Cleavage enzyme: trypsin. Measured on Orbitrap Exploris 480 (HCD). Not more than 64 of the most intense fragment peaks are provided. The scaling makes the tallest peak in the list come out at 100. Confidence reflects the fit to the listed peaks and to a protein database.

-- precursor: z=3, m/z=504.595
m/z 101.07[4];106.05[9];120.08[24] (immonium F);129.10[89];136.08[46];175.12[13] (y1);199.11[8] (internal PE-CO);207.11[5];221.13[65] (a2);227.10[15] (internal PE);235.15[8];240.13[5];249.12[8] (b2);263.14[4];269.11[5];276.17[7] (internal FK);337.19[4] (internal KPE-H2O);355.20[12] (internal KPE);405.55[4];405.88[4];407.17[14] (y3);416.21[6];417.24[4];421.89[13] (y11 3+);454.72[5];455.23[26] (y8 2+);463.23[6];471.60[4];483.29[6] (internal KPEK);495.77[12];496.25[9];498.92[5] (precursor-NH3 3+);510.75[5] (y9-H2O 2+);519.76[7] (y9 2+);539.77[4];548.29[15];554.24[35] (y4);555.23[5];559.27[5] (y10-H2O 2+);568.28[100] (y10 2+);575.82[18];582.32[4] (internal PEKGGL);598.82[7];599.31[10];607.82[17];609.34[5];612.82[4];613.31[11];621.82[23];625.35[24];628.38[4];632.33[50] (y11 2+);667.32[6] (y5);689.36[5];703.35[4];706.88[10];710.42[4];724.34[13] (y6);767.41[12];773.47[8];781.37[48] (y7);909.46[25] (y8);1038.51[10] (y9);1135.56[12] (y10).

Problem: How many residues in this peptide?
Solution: Its length is 13 residues.

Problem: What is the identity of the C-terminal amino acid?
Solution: R (arginine).

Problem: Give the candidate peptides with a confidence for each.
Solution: TFKPEKGGLFCER
Confidence in the match: 99%